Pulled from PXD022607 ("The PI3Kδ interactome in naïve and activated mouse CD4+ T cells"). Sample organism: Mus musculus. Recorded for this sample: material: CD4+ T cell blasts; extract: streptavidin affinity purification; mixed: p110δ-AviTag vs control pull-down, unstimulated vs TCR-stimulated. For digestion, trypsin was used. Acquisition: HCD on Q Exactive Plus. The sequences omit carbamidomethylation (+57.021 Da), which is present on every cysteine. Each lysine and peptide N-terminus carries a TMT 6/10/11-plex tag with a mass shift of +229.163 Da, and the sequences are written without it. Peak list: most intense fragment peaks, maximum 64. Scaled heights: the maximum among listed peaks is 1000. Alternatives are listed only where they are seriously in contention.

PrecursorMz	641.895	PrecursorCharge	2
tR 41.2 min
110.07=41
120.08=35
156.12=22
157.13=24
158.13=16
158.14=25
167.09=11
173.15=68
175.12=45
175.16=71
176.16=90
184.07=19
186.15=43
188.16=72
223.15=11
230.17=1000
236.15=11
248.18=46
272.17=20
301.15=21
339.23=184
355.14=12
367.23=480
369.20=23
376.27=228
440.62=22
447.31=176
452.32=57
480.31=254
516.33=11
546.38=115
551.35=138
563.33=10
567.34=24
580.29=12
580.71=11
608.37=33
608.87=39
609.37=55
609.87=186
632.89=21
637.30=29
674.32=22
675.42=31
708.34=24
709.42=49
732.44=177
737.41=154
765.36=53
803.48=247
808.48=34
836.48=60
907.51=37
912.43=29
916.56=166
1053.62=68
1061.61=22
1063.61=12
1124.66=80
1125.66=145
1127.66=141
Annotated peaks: imm(H) 110.07, whole tag 230.17, a1 339.23, b1 367.23, y1 376.27, y2 447.31, a2 452.32, b2 480.31, y3 546.38, b3 551.35, b4 608.37, precursor-H2O++ 632.89, y4 675.42, a5 709.42, y5 732.44, b5 737.41, y6 803.48, a6 808.48, b6 836.48, b7 907.51, y7 916.56
Best hit: HLAGEVAK - near certain
PTMs: only the fixed ones | Formula: C52[13C]8H101N13[15N]2O15 | Protein: 26S proteasome non-ATPase regulatory subunit 2 (Psmd2, Q8VDM4) | Position in protein: 161-168 | Protein's organism: Mus musculus | Precursor neutral mass: 1281.775 Da